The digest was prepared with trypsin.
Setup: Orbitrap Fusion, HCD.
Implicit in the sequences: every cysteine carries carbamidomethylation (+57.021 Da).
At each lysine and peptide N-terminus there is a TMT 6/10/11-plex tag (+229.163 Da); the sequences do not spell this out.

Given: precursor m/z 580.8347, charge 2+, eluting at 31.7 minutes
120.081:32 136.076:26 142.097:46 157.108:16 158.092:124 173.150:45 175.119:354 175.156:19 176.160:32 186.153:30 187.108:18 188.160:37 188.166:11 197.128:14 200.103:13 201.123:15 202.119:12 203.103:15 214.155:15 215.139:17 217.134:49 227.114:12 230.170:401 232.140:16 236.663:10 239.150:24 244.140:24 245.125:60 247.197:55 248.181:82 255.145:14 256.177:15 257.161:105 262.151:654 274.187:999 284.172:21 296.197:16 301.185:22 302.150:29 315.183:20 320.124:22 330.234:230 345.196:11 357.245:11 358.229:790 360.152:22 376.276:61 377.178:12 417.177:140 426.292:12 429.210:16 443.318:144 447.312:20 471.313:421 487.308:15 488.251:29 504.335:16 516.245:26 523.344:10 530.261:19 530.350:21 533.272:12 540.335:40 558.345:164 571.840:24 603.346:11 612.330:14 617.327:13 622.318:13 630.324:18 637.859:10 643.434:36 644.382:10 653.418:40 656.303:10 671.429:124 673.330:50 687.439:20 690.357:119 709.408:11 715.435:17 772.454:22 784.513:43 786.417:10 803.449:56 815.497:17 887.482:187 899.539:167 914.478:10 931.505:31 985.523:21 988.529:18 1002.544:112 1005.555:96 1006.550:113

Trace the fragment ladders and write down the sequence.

The precursor ion at m/z 580.8347 carries charge 2+, so its neutral mass is 1159.655 Da.

The y ladder begins at 19.018 (water plus a proton) and is read from the C-terminus:
y1 175.119: +156.101 = R
y2 274.187: +99.068 = V
y 690.357: +416.170 = unidentified residues
y 803.449: +113.092 = L/I
The last y ion falls 357.21 short of MH+, which corresponds to Q with the terminal +229.16

b series, N-terminal residue first, counted from a proton (1.007):
b1 358.229: +357.222 = Q with the terminal +229.16
b2 471.313: +113.084 = L/I
b4 715.435: +244.122 = possibly F + P, or L/I + M
b5 772.454: +57.019 = G
b6 887.482: +115.028 = D
From the last b ion to the whole peptide (MH+, less water): 255.17 = possibly R + V

Combined: QL[244.122 Da]GDVR. These steps give only the mass of each gap. L stands for leucine or isoleucine, which have the same mass.

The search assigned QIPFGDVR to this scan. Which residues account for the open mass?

PF accounts for the 244.122 gap (calc. 244.121).
Calculated mass 1159.655 Da; observed 1159.655 Da.

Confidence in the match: secure
Fragment ions: Imm-F 120.081, y1-H2O 157.108, y1-NH3 158.092, y1 175.119, cleaved tag 230.170, y2-H2O 256.177, y2-NH3 257.161, y2 274.187, internal PFG 302.150, internal FGD 320.124, a1 330.234, b1 358.229, internal PFGD 417.177, y4-NH3 429.210, a2 443.318, b2 471.313, internal PFGDV 516.245, y6-NH3 673.330, a4 687.439, y6 690.357, b4 715.435, b5 772.454, y7-NH3 786.417, y7 803.449, b6 887.482
Probable co-eluting peptide: QLSLLDSR/2 at m/z 580.85, with y2 262.151, y3 377.178, b3 558.345, y5 603.346, b4 671.429, b5 784.513, b6 899.539